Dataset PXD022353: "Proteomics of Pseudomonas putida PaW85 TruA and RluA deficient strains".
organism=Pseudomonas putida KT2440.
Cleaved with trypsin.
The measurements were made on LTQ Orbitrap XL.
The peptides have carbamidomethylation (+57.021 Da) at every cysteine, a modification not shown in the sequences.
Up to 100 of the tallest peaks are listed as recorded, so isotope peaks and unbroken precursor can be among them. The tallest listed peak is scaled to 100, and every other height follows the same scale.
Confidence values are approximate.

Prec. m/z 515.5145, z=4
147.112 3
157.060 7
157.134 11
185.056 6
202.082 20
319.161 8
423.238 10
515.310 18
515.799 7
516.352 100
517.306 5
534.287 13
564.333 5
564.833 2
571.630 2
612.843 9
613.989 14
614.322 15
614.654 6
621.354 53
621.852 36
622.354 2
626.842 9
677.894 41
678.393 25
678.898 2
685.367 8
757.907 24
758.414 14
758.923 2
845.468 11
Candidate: SNQNTCINQRPLVSKGDK, probability 90%
PTMs: only the fixed ones
Precursor error: +0.6 ppm
Protein: DNA-directed RNA polymerase subunit beta (rpoB, Q88QP2)
Location: 764-781
Observed mass: 2058.029 Da
Fragment annotation:
  147.112 y1 +K
  319.161 y3 +GD
  534.287 y5 +SK
  564.333 y10²⁺
  621.354 y11²⁺ +N
  677.894 y12²⁺ +I
  757.907 y13²⁺ +C
  202.082 b2 +SN
  612.843 y11-NH3²⁺
  185.056 b2-NH3
  564.833 y10²⁺ 13C
  621.852 y11²⁺ 13C
  622.354 y11²⁺ 13C2
  678.393 y12²⁺ 13C
  678.898 y12²⁺ 13C2
  758.414 y13²⁺ 13C